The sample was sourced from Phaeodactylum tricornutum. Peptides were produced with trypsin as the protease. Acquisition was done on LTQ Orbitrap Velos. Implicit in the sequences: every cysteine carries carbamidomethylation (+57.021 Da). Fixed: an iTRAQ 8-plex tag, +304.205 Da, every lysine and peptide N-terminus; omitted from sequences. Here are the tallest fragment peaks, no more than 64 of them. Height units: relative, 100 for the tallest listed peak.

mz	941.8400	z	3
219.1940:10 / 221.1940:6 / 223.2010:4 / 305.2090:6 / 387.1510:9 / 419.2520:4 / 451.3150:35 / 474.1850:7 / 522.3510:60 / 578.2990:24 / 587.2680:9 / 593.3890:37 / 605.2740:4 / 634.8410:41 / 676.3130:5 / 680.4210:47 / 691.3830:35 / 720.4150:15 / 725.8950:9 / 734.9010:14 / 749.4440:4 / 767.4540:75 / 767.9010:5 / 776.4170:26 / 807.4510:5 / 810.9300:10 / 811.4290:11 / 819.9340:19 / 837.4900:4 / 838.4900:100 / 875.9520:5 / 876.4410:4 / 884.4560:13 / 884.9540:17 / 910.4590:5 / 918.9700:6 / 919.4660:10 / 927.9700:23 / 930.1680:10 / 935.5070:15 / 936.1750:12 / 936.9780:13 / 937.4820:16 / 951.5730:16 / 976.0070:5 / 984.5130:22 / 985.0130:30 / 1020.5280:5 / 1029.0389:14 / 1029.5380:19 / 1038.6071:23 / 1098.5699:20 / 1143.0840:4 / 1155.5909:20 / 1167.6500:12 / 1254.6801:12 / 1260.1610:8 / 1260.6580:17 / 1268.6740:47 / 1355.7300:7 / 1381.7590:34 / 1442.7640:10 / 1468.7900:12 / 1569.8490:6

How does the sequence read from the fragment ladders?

Given a precursor m/z of 941.8400 and a charge of 3+, the neutral mass equals 2822.498 Da.

y series, C-terminal residue first, counted from water plus a proton (19.018):
y1 451.3150: +432.2972 = K(+304.21)
y2 522.3510: +71.0360 = A
y3 593.3890: +71.0380 = A
y4 680.4210: +87.0320 = S
y5 767.4540: +87.0330 = S
y6 838.4900: +71.0360 = A
y7 951.5730: +113.0830 = L/I
y8 1038.6071: +87.0341 = S
y9 1167.6500: +129.0429 = E
y10 1254.6801: +87.0301 = S
y11 1355.7300: +101.0499 = T
y12 1442.7640: +87.0340 = S
Delta (MH+ - last y): 1380.74 = a gap (residues unknown)

Reading the b ions from the N-terminus, with a proton (1.007) as the start:
b1 419.2520: +418.2447 = N with the terminal +304.21
b? 720.4150: +301.1630 = a gap (residues unknown)
b? 807.4510: +87.0360 = S
b? 935.5070: +128.0560 = Q
b? 1098.5699: +163.0629 = Y
b? 1155.5909: +57.0210 = G
b? 1268.6740: +113.0831 = L/I
b? 1381.7590: +113.0850 = L/I
b? 1468.7900: +87.0310 = S
b? 1569.8490: +101.0590 = T

Reading, N- to C-terminus: N[gap 301.1630]SQYGLLSTSESLASSAAK (unresolved stretches are given as masses). Any L could be I.

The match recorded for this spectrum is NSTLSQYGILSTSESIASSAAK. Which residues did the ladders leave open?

The gap of 301.1630 is STL, calculated 301.164.
Calculated mass 2822.512 Da; observed 2822.498 Da.

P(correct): 0.99
Interpreted peaks:
mz,ion
838.4900,y6
767.4540,y5
522.3510,y2
1268.6740,b9
680.4210,y4
593.3890,y3
451.3150,y1
1381.7590,b10
1038.6071,y8
1155.5909,b8
1098.5699,b7
951.5730,y7
720.4150,b4
935.5070,b6
1167.6500,y9
936.1750,prec-NH3³⁺
1468.7900,b11
1254.6801,y10
1442.7640,y12
1355.7300,y11
1569.8490,b12
305.2090,cleaved tag
807.4510,b5
419.2520,b1
749.4440,y5-H2O